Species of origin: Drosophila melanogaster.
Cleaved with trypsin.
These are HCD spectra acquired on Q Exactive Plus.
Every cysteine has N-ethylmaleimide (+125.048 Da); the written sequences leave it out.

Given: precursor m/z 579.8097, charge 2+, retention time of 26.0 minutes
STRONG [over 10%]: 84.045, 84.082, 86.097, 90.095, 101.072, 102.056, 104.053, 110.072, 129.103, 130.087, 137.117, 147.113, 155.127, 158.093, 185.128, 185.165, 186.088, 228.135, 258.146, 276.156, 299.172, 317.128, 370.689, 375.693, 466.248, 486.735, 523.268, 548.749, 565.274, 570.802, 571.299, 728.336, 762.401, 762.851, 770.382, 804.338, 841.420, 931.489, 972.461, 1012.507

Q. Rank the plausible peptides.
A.
* LNAAERDLEK (99%)

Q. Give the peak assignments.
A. Imm-E-18 (84.045) | Imm-K-17 (84.082) | Imm-L/I (86.097) | Imm-E (102.056) | y1-18 (129.103) | y1-17 (130.087) | y1 (147.113) | b2 (228.135) | y2-18 (258.146) | y2 (276.156) | b3 (299.172) | y8^2 (466.248) | y9^2 (523.268) | precursor-18^2 (570.802) | precursor-17^2 (571.299) | b7 (770.382) | y8 (931.489) | b9 (1012.507)

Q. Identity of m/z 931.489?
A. At m/z 931.489 the ion is y8, which denotes the last 8 residues (AAERDLEK), charge 1+.

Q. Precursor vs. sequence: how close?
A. The m/z calculates to 579.8093, so the error is +0.7 ppm.

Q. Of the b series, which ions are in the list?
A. b2, b3, b7 and b9.